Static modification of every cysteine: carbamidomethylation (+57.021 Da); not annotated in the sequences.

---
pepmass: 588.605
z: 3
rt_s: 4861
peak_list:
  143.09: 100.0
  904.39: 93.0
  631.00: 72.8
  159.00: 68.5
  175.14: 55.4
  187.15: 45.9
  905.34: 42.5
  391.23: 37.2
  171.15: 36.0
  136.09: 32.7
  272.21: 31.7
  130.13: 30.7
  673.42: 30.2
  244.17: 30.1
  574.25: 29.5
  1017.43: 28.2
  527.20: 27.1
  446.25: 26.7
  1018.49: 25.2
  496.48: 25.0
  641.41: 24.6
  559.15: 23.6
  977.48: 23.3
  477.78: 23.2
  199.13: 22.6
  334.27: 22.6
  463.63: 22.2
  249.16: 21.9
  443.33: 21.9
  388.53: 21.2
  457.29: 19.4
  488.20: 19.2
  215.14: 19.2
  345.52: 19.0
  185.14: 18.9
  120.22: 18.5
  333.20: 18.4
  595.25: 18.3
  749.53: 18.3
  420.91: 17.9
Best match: GINEFWIGSADMMHR
Match confidence: 99%
Next best: none
Mods: none; Chemical formula: C77H114N22O22S2; Theoretical neutral mass: 1762.7919 Da; Explained intensity: 38%; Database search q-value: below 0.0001; Protein: Polyphosphate kinase (ppk, A0QUZ3); Residues: 654-668
Peak labels: 175.14 = y1, 443.33 = y3, 574.25 = y4, 904.39 = y8, 1017.43 = y9, 171.15 = b2, 143.09 = a2, 120.22 = imm F, 159.00 = imm W, 905.34 = y8 iso1

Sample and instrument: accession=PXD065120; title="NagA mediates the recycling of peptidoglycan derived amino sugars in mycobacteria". The sample originates from Mycolicibacterium smegmatis. Recorded for this sample: material: whole cells; medium: Middlebrook 7H9; time: mid-exponential phase (OD600 0.8); genotype: wild type. For digestion, trypsin was used. These spectra were measured on Orbitrap Fusion. Fragment tolerance: 0.5 m/z.